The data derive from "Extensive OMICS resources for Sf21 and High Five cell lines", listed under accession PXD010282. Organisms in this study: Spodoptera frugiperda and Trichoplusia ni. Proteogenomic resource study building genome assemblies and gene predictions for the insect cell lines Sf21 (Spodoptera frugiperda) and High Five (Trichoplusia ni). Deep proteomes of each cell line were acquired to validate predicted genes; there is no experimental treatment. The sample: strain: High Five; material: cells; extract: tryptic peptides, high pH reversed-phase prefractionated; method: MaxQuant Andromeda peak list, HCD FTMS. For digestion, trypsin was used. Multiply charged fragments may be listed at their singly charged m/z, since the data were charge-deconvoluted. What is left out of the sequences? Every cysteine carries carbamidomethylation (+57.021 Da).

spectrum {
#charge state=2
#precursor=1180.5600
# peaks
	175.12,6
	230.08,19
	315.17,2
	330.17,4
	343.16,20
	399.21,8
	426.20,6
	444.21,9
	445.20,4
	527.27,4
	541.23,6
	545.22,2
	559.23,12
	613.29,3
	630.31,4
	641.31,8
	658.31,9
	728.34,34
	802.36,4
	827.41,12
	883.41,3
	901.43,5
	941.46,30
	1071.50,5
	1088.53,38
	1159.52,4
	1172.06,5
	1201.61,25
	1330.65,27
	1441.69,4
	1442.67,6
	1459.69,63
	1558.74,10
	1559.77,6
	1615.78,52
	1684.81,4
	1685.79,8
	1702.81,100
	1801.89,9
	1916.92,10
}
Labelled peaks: 175.12 (y1+) | 399.21 (y3+) | 527.27 (y4+) | 641.31 (y5+) | 728.34 (y6+) | 827.41 (y7+) | 941.46 (y8+) | 1088.53 (y9+) | 1201.61 (y10+) | 1330.65 (y11+) | 1459.69 (y12+) | 1615.78 (y14+) | 1702.81 (y15+) | 1801.89 (y16+) | 1916.92 (y17+) | 230.08 (b2+) | 343.16 (b3+) | 444.21 (b4+) | 559.23 (b5+) | 658.31 (b6+) | 802.36 (b8+) | 901.43 (b9+) | 1159.52 (b11+) | 1071.50 (y9-NH3+) | 1441.69 (y12-H2O+) | 1442.67 (y12-NH3+) | 1684.81 (y15-H2O+) | 1685.79 (y15-NH3+) | 426.20 (b4-H2O+) | 541.23 (b5-H2O+) | 883.41 (b9-H2O+) | 315.17 (a3+) | 630.31 (a6+) | 1172.06 (prec-NH3++) | 330.17 (internal DLT)
Top hit: NDLTDVSGVEELFNVSNQSHR (almost certain)
Modified residues: none | Molecular formula: C98H154N30O38 | Error: +0.6 ppm | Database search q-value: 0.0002 | Protein's organism: Trichoplusia ni | Neutral mass: 2359.105 Da